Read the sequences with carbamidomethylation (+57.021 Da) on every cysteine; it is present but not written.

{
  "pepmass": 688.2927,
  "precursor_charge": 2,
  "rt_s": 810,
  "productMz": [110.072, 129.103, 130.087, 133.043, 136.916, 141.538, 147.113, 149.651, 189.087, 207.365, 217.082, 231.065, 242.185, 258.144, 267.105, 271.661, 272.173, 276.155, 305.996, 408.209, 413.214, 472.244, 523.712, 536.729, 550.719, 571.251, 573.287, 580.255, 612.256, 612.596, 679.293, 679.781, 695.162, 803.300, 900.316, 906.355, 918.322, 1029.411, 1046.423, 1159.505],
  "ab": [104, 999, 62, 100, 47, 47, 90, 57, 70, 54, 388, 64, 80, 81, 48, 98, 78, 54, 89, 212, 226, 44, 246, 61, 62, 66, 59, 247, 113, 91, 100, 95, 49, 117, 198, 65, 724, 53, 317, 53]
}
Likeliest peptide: TDIKDDCN[+0.9840]HEK
Posterior probability: 98%
Alternative assignments: n/a
Modified residues: deamidation on N8 | Calculated mass: 1374.5722 Da | Mass error: -1.0 ppm | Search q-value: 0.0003 | Taxon: Clostridioides difficile | Measured neutral mass: 1374.571 Da
Fragment matches: 129.10 y1-H2O; 918.32 y7; 217.08 b2; 1046.42 y8; 580.26 y9²⁺; 523.71 y8²⁺; 413.21 y3; 900.32 y7-H2O; 803.30 y6; 110.07 immonium H; 679.29 precursor-H2O²⁺; 133.04 immonium C(cam); 679.78 precursor-NH3²⁺; 147.11 y1; 258.14 y2-H2O; 242.19 int(IK); 189.09 a2; 571.25 y9-H2O²⁺; 130.09 y1-NH3; 550.72 b9²⁺; 573.29 b5; 276.16 y2; 1159.51 y9

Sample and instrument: This sample is of Clostridioides difficile 630 origin. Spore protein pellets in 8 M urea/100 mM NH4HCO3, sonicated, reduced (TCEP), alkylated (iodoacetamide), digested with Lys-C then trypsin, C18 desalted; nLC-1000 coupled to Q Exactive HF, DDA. The sample: strain: 630; material: spores; extract: total spore proteins, urea 8 M. Proteolysis: trypsin. Peptides were fragmented with HCD and the spectra were recorded on Q Exactive HF.